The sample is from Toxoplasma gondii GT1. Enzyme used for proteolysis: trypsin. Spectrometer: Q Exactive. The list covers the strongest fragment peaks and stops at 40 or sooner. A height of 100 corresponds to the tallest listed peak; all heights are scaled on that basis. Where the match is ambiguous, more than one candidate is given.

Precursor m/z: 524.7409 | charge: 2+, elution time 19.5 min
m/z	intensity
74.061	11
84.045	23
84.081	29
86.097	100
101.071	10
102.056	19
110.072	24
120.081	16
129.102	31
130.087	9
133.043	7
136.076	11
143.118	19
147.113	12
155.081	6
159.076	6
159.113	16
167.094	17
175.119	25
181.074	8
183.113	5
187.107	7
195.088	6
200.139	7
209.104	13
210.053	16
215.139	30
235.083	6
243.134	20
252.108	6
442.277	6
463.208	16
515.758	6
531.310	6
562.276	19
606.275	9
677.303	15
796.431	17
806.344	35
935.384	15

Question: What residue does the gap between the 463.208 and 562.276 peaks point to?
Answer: Observed 99.068, residue mass 99.068, matched to valine (V).

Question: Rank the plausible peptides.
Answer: IEEDVC(cam)AGR
Confidence: firm, 99%
Other contenders: none

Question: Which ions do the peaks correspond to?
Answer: 84.045: immonium E-H2O | 86.097: immonium L/I | 102.056: immonium E | 133.043: immonium C(cam) | 175.119: y1 | 215.139: a2 | 243.134: b2 | 463.208: y4 | 562.276: y5 | 677.303: y6 | 806.344: y7 | 935.384: y8

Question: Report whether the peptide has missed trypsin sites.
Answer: Zero missed sites.

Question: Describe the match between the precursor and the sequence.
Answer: Referenced to the computed m/z of 524.7400, the error is +1.7 ppm.